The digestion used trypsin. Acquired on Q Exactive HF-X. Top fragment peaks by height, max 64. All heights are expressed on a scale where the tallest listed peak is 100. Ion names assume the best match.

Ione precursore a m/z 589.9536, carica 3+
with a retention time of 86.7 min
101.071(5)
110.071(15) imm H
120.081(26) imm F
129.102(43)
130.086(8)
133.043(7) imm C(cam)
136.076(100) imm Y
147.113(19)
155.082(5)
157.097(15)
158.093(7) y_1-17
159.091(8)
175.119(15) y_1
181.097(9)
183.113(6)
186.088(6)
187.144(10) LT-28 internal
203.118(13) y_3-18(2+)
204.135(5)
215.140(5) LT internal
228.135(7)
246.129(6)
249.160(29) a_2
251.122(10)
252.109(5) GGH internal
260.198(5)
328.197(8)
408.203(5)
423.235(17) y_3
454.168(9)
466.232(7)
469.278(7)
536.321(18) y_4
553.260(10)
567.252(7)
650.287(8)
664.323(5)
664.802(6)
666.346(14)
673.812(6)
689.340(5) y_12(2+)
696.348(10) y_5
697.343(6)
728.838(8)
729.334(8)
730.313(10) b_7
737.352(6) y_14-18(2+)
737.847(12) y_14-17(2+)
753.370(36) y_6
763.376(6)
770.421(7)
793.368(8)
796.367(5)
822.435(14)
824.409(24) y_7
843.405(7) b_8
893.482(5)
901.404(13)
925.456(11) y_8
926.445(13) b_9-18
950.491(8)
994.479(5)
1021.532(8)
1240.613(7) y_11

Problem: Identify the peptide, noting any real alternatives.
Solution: YLGGHSDLTAGC[Carbamidomethyl]LTFR, probability 99%
Probably co-isolated: GVAGAGVLSGFDK [z=2] - y_1 147.113, b_2 157.097, b_3 228.135, y_4 466.232, y_5 553.260, y_6 666.346, y_8 822.435, y_10 950.491, y_11 1021.532